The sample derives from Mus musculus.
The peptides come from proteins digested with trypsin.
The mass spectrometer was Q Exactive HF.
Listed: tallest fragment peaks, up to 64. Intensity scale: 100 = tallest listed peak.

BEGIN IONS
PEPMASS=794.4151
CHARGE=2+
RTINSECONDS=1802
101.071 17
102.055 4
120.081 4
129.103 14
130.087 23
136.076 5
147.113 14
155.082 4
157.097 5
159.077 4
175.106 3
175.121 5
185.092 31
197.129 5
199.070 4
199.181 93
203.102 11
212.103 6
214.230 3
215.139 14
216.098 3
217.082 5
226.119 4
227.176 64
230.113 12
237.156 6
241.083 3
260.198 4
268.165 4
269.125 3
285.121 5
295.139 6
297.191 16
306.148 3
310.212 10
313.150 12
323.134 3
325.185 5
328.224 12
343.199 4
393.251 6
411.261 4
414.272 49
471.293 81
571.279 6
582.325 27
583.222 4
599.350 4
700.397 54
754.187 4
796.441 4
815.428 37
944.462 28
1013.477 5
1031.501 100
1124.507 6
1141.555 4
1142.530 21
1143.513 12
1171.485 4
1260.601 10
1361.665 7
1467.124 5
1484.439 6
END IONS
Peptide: LLTTQSEDTQGPGLK
Conf.: 99%
Could also be: n/a
Chemical formula: C67H114N18O26
Monoisotopic mass: 1586.8152 Da
Matched intensity: 84%
Bond coverage: 11 of 14
Protein match: Pro-interleukin-16 (Il16, O54824)
Protein positions: 937-951
Organism: Mus musculus
Marked peaks: 101.071 (immonium Q) | 102.055 (immonium E) | 129.103 (y1-H2O) | 130.087 (y1-NH3) | 147.113 (y1) | 155.082 (int(GP)) | 175.106 (int(TT-CO)) | 185.092 (int(TT-H2O)) | 197.129 (int(LT-H2O)) | 199.070 (int(SE-H2O)) | 199.181 (a2) | 203.102 (int(TT)) | 212.103 (int(GPG)) | 215.139 (int(LT)) | 216.098 (int(QS)) | 217.082 (int(SE)) | 227.176 (b2) | 230.113 (int(TQ)) | 260.198 (y2) | 268.165 (int(PGL)) | 310.212 (b3-H2O) | 325.185 (int(GPGL)) | 328.224 (b3) | 411.261 (b4-H2O) | 414.272 (y4) | 471.293 (y5) | 571.279 (y11-H2O++) | 582.325 (y6-NH3) | 599.350 (y6) | 700.397 (y7) | 815.428 (y8) | 944.462 (y9) | 1031.501 (y10) | 1141.555 (y11-H2O) | 1142.530 (y11-NH3) | 1260.601 (y12) | 1361.665 (y13)